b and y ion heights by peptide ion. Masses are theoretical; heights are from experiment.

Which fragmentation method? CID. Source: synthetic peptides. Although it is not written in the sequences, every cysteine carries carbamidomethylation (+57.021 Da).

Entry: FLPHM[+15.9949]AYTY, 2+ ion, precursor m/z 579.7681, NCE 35
182.08	32	y1
248.14	2	b4^2
261.16	10	b2
283.13	54	y2
357.18	3	b6^2
358.21	2	b3
401.17	3	y6^2
438.71	13	b7^2
446.19	6	y3
449.69	20	y7^2
489.23	100	b8^2
495.27	7	b4
506.23	7	y8^2
517.23	8	y4
642.31	3	b5
664.26	7	y5
713.34	9	b6
801.32	1	y6
876.41	76	b7
898.38	26	y7
977.45	73	b8
1011.46	1	y8

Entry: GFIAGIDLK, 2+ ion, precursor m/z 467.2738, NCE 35
147.11	1	y1
205.10	27	b2
260.20	6	y2
273.17	12	y5^2
308.69	1	y6^2
318.18	51	b3
365.23	36	y7^2
375.22	13	y3
389.22	60	b4
438.76	1	y8^2
446.24	7	b5
488.31	9	y4
545.33	94	y5
559.32	11	b6
616.37	100	y6
674.35	6	b7
729.45	60	y7
787.43	6	b8

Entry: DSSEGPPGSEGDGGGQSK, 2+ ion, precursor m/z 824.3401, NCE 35
234.14	1	y2
290.10	1	b3
362.20	1	y3
419.14	5	b4
419.22	5	y4
476.16	9	b5
476.25	9	y5
489.71	1	y11^2
533.27	17	y6
538.24	3	y12^2
573.22	2	b6
586.76	100	y13^2
615.27	55	y14^2
648.29	17	y7
670.27	4	b7
679.79	15	y15^2
705.32	34	y8
723.31	25	y16^2
727.29	5	b8
766.83	5	y17^2
814.32	7	b9
834.36	12	y9
921.39	11	y10
943.36	12	b10
978.41	9	y11
1000.39	8	b11
1075.47	18	y12
1115.41	9	b12
1172.43	38	b13
1172.52	38	y13
1229.46	30	b14
1229.54	30	y14
1286.48	1	b15
1358.58	1	y15
1414.54	5	b16
1445.61	1	y16
1501.57	3	b17

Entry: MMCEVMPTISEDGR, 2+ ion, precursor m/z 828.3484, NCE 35
232.14	1	y2
263.09	1	b2
347.17	1	y3
389.19	5	y7^2
423.12	4	b3
437.72	1	y8^2
476.21	2	y4
503.24	1	y9^2
552.16	6	b4
563.24	21	y5
617.29	1	y11^2
651.23	23	b5
676.33	3	y6
697.31	18	y12^2
762.83	2	y13^2
777.37	3	y7
782.27	47	b6
874.43	100	y8
879.32	1	b7
980.37	2	b8
1005.47	62	y9
1093.45	13	b9
1104.54	14	y10
1180.49	1	b10
1233.58	6	y11
1309.53	1	b11
1393.61	2	y12
1424.56	2	b12
1481.58	1	b13
1524.65	1	y13

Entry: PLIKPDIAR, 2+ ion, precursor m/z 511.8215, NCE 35
175.12	8	y1
211.14	41	b2
237.64	1	y4^2
246.16	1	y2
275.19	1	b5^2
286.16	1	y5^2
324.23	21	b3
350.21	6	y6^2
359.24	34	y3
389.25	1	b7^2
406.75	11	y7^2
452.32	12	b4
463.30	13	y8^2
474.27	5	y4
549.38	1	b5
571.32	100	y5
664.40	21	b6
699.41	42	y6
777.49	1	b7
812.50	40	y7
848.52	5	b8
925.58	2	y8

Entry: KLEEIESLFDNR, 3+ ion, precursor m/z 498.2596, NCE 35
175.12	1	y1
186.12	1	b3^2
242.19	1	b2
276.13	17	y4^2
289.16	6	y2
307.18	1	b5^2
332.67	5	y5^2
371.70	8	b6^2
376.19	9	y6^2
404.19	27	y3
415.22	6	b7^2
440.71	5	y7^2
471.76	43	b8^2
500.27	1	b4
545.29	17	b9^2
551.26	100	y4
561.77	1	y9^2
602.81	4	b10^2
613.36	7	b5
626.30	1	y10^2
659.83	1	b11^2
664.34	4	y5
742.40	9	b6
751.37	6	y6
829.43	14	b7
880.42	1	y7
942.51	9	b8
993.50	1	y8
1089.58	1	b9
1204.61	1	b10

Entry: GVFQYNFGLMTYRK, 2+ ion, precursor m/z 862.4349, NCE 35
303.21	4	y2
304.17	4	b3
432.22	4	b4
466.28	9	y3
508.27	2	y8^2
565.29	1	y9^2
567.32	30	y4
595.29	8	b5
646.83	16	y10^2
698.37	37	y5
709.33	4	b6
710.86	20	y11^2
784.39	100	y12^2
789.38	4	b13^2
811.45	17	y6
833.92	6	y13^2
868.47	33	y7
913.42	2	b8
1015.54	40	y8
1026.50	5	b9
1129.58	67	y9
1157.54	5	b10
1258.59	2	b11
1292.65	58	y10
1420.70	11	y11
1421.66	7	b12
1567.77	3	y12
1577.76	4	b13

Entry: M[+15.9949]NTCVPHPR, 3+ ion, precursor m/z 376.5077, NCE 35
136.59	1	y2^2
175.12	5	y1
205.12	3	y3^2
253.65	40	y4^2
262.09	49	b2
272.17	21	y2
303.18	14	y5^2
363.13	8	b3
383.19	13	y6^2
409.23	5	y3
428.68	7	b7^2
433.72	100	y7^2
477.20	1	b8^2
490.74	39	y8^2
506.28	66	y4
523.16	10	b4
605.35	7	y5
622.23	3	b5
719.29	1	b6
765.38	2	y6
856.34	1	b7

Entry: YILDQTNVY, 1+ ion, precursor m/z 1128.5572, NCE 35
390.24	1	b3
395.19	1	y3
496.24	1	y4
505.27	3	b4
624.30	3	y5
633.32	7	b5
734.37	7	b6
739.33	3	y6
848.41	12	b7
852.41	5	y7
947.48	100	b8
965.49	1	y8